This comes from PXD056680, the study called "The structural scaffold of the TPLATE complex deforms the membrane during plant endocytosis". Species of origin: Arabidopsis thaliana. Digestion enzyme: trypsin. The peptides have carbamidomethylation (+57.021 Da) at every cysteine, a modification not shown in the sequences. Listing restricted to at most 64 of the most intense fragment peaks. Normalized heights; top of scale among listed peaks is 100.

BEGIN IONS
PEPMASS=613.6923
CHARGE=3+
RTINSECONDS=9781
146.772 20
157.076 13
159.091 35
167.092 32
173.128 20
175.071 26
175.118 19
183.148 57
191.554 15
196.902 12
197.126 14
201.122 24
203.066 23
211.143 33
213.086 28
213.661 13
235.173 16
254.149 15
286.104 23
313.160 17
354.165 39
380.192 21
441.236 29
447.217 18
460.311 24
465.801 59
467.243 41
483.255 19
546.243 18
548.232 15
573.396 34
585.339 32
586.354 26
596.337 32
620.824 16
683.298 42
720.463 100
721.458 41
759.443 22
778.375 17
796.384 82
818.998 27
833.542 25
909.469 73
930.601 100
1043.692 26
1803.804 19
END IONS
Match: DSTIEHLLPIFLSLLK [0.99]
Modifications: none
Share of listed intensity explained: 59%
Cleavages seen: 9 of 15
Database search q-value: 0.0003
Protein's organism: Arabidopsis thaliana
Residues the ladder does not order: D1-S2, T3-E5, S13-K16
Peak identities: 173.128 int LS-CO, 175.071 a2, 183.148 int LP-CO, 201.122 int LS, 203.066 b2, 211.143 int LP, 286.104 b3-H2O, 380.192 int IEH, 460.311 y4, 465.801 y8^2, 546.243 b5, 573.396 y5, 683.298 b6, 720.463 y6, 778.375 b7-H2O, 796.384 b7, 818.998 y14^2, 833.542 y7, 909.469 b8, 930.601 y8, 1043.692 y9